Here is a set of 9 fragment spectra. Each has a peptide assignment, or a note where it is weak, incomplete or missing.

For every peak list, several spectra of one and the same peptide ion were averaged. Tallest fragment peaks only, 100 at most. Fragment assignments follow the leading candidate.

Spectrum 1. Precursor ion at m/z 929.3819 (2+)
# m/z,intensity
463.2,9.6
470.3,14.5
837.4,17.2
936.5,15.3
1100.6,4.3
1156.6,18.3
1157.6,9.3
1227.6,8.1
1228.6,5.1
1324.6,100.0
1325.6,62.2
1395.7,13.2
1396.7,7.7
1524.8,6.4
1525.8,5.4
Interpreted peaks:
837.4,y7+
936.5,y8+
1156.6,y10+
1227.6,y11+
1324.6,y12+
1395.7,y13+
1524.8,y14+
463.2,b4+
1157.6,y10+ 13C
1228.6,y11+ 13C
1325.6,y12+ 13C
1525.8,y14+ 13C
Proposed peptides:
1) M(+15.99)GEEAPAGYVC(+57.02)EGGVC(+57.02)R: 0.90
Intensity explained: 91%
Bond coverage: 7 of 16
Residues whose order the peaks leave open: M1-E3, G8-Y9, C11-R17

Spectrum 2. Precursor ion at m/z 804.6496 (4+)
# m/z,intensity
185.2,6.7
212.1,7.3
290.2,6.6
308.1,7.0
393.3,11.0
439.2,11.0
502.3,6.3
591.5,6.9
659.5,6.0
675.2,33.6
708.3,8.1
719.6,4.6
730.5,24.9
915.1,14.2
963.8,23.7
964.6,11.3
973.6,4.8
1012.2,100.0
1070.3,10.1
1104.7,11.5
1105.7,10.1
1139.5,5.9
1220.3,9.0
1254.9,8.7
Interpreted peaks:
730.5,y7+
915.1,y15++
963.8,y16++
1012.2,y17++
675.2,y17+++
1104.7,y19++
1254.9,y23++
439.2,b4+
708.3,b7+
Proposed peptides:
1) MGSYLGVAAASANPPHFIHLC(+57.02)YKPTDGNVK: 0.90
Intensity explained: 67%
Bond coverage: 7 of 29
Residues whose order the peaks leave open: M1-Y4, L5-V7, A8-S11, A12-N13, H16-K23, P24-K30

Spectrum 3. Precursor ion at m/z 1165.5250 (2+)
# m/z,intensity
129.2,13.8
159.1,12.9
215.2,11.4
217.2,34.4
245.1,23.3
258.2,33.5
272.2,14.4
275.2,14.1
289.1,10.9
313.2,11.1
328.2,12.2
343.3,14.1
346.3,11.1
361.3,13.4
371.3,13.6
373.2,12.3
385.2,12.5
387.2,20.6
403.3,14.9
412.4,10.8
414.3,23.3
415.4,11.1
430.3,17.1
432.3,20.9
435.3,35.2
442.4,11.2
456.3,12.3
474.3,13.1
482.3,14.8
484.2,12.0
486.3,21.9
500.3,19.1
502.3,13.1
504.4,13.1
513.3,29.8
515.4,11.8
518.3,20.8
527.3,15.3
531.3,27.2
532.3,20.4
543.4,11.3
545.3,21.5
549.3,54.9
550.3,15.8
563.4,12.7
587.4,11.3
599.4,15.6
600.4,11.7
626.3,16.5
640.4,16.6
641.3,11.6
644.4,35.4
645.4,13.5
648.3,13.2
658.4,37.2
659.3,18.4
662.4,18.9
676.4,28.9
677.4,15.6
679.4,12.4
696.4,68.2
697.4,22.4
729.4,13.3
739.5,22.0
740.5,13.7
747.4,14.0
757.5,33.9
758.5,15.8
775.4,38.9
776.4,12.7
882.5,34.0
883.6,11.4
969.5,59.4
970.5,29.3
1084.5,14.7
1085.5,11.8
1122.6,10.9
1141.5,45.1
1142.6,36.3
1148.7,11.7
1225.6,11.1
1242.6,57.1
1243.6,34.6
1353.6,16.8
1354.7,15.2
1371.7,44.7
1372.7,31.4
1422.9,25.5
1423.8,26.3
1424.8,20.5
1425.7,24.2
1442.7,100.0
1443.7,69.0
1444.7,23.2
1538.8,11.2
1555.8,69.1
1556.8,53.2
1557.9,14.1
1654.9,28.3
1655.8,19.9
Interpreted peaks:
275.2,y2+
435.3,y3+
549.3,y4+
696.4,y5+
882.5,y6+
969.5,y7+
1084.5,y8+
1141.5,y9+
1242.6,y10+
1371.7,y11+
1442.7,y12+
1555.8,y13+
1654.9,y14+
245.1,b2+
346.3,b3+
403.3,b4+
518.3,b5+
676.4,b7+
775.4,b8+
531.3,y4-H2O+
1225.6,y10-NH3+
1353.6,y11-H2O+
1425.7,y12-NH3+
328.2,b3-H2O+
385.2,b4-H2O+
500.3,b5-H2O+
658.4,b7-H2O+
757.5,b8-H2O+
217.2,a2+
648.3,a7+
747.4,a8+
159.1,imm W
550.3,y4+ 13C
659.3,b7-H2O+ 13C
677.4,b7+ 13C
697.4,y5+ 13C
758.5,b8-H2O+ 13C
776.4,b8+ 13C
883.6,y6+ 13C
970.5,y7+ 13C
1085.5,y8+ 13C
1142.6,y9+ 13C
1243.6,y10+ 13C
1354.7,y11-H2O+ 13C
1372.7,y11+ 13C
1443.7,y12+ 13C
1556.8,y13+ 13C
1655.8,y14+ 13C
Proposed peptides:
1) MLTGDSAVIAETGDSWFNC(+57.02)QK: 0.99
Intensity explained: 63%
Bond coverage: 17 of 20
Residues whose order the peaks leave open: M1-L2, S6-A7, Q20-K21

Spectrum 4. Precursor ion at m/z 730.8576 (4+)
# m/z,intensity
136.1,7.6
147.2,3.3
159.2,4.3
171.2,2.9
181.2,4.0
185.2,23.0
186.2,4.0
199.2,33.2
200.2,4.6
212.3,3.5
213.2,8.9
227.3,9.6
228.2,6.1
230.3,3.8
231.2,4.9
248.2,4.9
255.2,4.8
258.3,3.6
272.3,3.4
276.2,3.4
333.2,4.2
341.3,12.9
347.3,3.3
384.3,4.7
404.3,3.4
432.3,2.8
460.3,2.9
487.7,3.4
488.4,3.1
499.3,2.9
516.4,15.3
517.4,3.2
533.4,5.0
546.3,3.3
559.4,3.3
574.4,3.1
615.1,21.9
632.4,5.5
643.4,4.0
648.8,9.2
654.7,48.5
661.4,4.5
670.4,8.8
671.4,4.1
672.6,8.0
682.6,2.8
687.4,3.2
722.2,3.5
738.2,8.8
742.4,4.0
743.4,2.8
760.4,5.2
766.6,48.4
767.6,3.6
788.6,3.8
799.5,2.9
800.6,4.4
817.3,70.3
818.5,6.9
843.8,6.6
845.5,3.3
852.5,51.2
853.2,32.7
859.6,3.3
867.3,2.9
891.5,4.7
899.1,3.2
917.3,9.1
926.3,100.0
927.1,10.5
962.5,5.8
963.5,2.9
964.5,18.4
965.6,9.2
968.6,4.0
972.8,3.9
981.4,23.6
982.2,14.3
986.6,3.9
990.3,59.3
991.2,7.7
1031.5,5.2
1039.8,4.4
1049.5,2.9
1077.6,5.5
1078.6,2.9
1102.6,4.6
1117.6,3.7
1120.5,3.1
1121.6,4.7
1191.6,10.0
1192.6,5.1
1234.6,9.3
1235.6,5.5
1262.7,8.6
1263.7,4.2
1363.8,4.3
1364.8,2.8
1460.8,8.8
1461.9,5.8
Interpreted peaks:
147.2,y1+
333.2,y2+
404.3,y3+
533.4,y4+
670.4,y5+
817.3,y6+
964.5,y7+
1077.6,y8+
1191.6,y9+
1262.7,y10+
1363.8,y11+
1460.8,y12+
227.3,b2+
800.6,b7+
986.6,b9+
1117.6,b10+
559.4,b10++
516.4,y4-NH3+
799.5,y6-H2O+
574.4,b5-H2O+
199.2,a2+
136.1,imm Y
159.2,imm W
517.4,y4-NH3+ 13C
671.4,y5+ 13C
818.5,y6+ 13C
965.6,y7+ 13C
1078.6,y8+ 13C
1192.6,y9+ 13C
1263.7,y10+ 13C
1364.8,y11+ 13C
1461.9,y12+ 13C
Proposed peptides:
1) LLYDSAHSVMASANPTANIFFHEAWK: 0.99
Intensity explained: 29%
Bond coverage: 16 of 25
Residues whose order the peaks leave open: Y3-H7, S8-V9, A11-N14

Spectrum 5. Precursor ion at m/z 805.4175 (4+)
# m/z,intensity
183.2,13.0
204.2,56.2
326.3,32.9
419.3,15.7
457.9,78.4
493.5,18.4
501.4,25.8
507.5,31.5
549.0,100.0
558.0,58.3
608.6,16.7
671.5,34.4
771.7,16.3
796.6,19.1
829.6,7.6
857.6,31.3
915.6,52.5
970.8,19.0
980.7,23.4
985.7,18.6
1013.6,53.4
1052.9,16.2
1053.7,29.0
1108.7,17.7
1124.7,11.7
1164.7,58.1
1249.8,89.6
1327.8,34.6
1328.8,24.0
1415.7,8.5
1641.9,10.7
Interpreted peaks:
204.2,y2+
1164.7,y11+
1327.8,y12+
771.7,y14++
1052.9,y19++
501.4,b4+
671.5,b6+
857.6,b8+
457.9,b9++
1013.6,b10+
507.5,b10++
558.0,b11++
970.8,y18-H2O++
829.6,a8+
985.7,a10+
1328.8,y12+ 13C
Proposed peptides:
1) LIHHAVDAGVTFLDTSDVYGPHTNEVLLGK: 0.90
Intensity explained: 55%
Bond coverage: 10 of 29
Residues whose order the peaks leave open: L1-H4, A5-V6, D7-A8, F12-S16, D17-V18, G20-L28, G29-K30

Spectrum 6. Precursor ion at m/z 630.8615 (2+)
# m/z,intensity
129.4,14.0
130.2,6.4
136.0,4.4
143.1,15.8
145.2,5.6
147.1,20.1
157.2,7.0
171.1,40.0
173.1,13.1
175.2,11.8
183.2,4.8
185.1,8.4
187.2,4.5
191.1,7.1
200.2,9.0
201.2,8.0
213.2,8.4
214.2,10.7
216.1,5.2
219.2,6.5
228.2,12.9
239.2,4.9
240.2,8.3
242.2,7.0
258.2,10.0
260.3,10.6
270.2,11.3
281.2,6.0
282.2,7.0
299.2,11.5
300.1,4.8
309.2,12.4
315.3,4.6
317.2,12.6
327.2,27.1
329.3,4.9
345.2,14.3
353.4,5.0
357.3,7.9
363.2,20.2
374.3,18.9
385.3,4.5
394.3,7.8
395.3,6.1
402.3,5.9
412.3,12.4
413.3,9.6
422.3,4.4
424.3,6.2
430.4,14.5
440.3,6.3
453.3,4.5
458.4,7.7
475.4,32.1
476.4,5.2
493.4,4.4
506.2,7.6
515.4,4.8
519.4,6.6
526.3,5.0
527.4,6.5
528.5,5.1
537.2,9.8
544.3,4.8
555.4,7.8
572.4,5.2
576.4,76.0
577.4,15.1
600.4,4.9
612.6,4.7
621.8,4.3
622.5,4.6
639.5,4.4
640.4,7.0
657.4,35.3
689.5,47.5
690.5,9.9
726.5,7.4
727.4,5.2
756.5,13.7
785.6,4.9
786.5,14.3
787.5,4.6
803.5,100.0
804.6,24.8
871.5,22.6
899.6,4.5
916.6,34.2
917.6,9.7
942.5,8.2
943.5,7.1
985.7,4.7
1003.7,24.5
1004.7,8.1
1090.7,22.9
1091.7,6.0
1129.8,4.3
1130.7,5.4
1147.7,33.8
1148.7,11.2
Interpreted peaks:
147.1,y1+
260.3,y2+
374.3,y3+
475.4,y4+
576.4,y5+
689.5,y6+
803.5,y7+
402.3,y7++
916.6,y8+
1003.7,y9+
1090.7,y10+
1147.7,y11+
171.1,b2+
258.2,b3+
345.2,b4+
572.4,b6+
786.5,b8+
357.3,y3-NH3+
785.6,y7-H2O+
899.6,y8-NH3+
985.7,y9-H2O+
1129.8,y11-H2O+
1130.7,y11-NH3+
240.2,b3-H2O+
327.2,b4-H2O+
440.3,b5-H2O+
555.4,b6-NH3+
143.1,a2+
317.2,a4+
430.4,a5+
544.3,a6+
476.4,y4+ 13C
577.4,y5+ 13C
690.5,y6+ 13C
787.5,b8+ 13C
804.6,y7+ 13C
917.6,y8+ 13C
1004.7,y9+ 13C
1091.7,y10+ 13C
1148.7,y11+ 13C
Proposed peptides:
1) LGSSLNLTTNLK: 0.99
Intensity explained: 60%
Bond coverage: 11 of 11
Residues whose order the peaks leave open: none

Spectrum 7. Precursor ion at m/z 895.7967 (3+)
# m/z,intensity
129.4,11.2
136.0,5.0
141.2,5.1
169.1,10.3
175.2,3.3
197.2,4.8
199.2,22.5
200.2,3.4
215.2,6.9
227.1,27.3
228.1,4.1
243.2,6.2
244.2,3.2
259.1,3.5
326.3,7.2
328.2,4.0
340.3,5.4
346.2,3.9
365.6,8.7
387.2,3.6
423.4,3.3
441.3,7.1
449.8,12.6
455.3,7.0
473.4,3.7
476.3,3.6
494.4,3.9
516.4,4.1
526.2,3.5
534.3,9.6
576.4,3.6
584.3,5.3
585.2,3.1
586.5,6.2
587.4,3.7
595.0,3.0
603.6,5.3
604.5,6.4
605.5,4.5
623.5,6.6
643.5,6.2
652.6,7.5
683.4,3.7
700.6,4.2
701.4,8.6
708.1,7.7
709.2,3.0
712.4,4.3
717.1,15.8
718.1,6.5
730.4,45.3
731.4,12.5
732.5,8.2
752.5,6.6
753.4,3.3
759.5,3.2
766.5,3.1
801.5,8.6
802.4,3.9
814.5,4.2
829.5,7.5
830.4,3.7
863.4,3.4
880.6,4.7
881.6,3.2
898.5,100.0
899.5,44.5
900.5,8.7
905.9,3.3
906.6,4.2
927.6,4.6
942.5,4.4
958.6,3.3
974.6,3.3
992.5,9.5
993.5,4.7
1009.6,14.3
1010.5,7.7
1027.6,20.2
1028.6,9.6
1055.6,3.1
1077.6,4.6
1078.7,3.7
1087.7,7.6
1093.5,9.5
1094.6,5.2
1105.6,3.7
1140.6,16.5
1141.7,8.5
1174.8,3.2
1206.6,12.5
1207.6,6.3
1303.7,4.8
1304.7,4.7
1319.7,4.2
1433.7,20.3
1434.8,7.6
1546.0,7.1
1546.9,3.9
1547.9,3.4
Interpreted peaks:
534.3,y4+
730.4,y6+
801.5,y7+
898.5,y8+
449.8,y8++
1027.6,y9+
1140.6,y10+
227.1,b2+
340.3,b3+
441.3,b4+
604.5,b5+
958.6,b8+
1087.7,b9+
1174.8,b10+
1303.7,b11+
652.6,b11++
717.1,b12++
1546.0,b13+
387.2,y3-H2O+
712.4,y6-H2O+
880.6,y8-H2O+
1009.6,y9-H2O+
423.4,b4-H2O+
586.5,b5-H2O+
199.2,a2+
731.4,y6+ 13C
802.4,y7+ 13C
881.6,y8-H2O+ 13C
899.5,y8+ 13C
1028.6,y9+ 13C
1141.7,y10+ 13C
1304.7,b11+ 13C
1546.9,b13+ 13C
Proposed peptides:
1) LLLTYKPEESEEILEPAPVEEEK: 0.99
Intensity explained: 55%
Bond coverage: 15 of 22
Residues whose order the peaks leave open: K6-E8, P18-V19, E20-K23

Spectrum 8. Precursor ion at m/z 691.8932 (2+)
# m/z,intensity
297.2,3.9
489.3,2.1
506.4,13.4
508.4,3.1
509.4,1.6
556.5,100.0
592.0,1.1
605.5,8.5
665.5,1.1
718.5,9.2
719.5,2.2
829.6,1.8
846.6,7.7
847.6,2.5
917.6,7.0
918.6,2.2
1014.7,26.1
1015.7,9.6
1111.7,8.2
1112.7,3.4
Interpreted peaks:
506.4,y4+
605.5,y5+
718.5,y6+
846.6,y7+
917.6,y8+
1014.7,y9+
1111.7,y10+
556.5,y10++
665.5,b7+
489.3,y4-NH3+
829.6,y7-NH3+
719.5,y6+ 13C
847.6,y7+ 13C
918.6,y8+ 13C
1015.7,y9+ 13C
1112.7,y10+ 13C
Proposed peptides:
1) LSAPPAQIVPAYR: 0.99
Intensity explained: 95%
Bond coverage: 7 of 12
Residues whose order the peaks leave open: L1-A3, P10-R13

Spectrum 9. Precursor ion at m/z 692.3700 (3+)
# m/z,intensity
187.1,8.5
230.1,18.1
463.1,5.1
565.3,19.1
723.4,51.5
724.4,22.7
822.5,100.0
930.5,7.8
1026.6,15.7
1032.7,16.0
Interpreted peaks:
565.3,y4+
723.4,y6+
822.5,y7+
1032.7,y9+
1026.6,b9-NH3+
724.4,y6+ 13C
Proposed peptides:
1) LKEVEAVC(+57.02)NPIVSAVYQR: 0.60
2) something else: 0.40

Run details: Organism of origin: Zea mays. Fragmentation was done with HCD. Low-resolution MS/MS; allow 0.5 m/z on fragment masses.